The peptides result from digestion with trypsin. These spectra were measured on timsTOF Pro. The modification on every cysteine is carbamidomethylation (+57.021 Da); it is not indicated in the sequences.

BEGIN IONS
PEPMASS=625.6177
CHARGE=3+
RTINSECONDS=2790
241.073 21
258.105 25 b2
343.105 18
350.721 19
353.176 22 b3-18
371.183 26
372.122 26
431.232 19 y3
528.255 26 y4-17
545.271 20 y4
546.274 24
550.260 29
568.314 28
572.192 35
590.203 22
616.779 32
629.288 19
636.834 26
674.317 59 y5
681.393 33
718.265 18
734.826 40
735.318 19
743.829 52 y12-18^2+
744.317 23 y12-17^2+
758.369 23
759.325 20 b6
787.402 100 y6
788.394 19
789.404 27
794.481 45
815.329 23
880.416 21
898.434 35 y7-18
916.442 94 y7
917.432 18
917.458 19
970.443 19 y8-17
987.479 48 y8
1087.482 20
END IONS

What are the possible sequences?
EQIQEMEAELENFHK (confidence 0.99)

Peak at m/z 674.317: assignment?
Peak m/z 674.317 -> y5: the last 5 residues (ENFHK), charge 1+.